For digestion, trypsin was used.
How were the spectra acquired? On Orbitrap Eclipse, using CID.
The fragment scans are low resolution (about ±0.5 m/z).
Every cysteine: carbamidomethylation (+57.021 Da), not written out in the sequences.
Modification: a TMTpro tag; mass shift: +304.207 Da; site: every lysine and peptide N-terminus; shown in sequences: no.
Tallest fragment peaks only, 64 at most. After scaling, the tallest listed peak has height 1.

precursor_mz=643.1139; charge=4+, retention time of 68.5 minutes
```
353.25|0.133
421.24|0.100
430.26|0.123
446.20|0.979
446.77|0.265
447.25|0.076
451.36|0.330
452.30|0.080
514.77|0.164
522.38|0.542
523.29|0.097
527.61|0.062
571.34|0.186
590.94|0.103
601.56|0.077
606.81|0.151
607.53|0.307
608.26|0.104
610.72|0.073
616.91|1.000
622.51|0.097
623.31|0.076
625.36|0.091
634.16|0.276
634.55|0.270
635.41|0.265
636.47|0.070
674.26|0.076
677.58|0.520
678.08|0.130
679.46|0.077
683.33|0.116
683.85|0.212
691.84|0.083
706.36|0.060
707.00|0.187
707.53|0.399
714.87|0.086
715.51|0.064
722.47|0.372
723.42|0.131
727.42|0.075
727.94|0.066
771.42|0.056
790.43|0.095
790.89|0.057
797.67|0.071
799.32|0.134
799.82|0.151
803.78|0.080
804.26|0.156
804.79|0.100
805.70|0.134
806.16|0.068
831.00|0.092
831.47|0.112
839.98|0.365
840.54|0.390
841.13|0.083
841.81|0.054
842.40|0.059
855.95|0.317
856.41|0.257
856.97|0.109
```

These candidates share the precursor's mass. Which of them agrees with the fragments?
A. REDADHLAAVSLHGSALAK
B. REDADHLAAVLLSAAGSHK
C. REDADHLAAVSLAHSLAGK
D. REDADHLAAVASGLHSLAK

Choice D, REDADHLAAVASGLHSLAK. Matched b and y ions by option: 17 for A, 15 for B, 13 for C and 22 for D.

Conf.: high
Assigned peaks:
353.25: b3^2
446.20: b5^2
451.36: y1
452.30: y1+i
522.38: y2
523.29: y2+i
571.34: b7^2 or b14^3
606.81: b8^2
616.91: b15^3
679.46: y11^2
691.84: b10^2
714.87: y12^2
722.47: y4
723.42: y4+i
727.42: b11^2
799.82: b13^2
839.98: y14^2
855.95: b14^2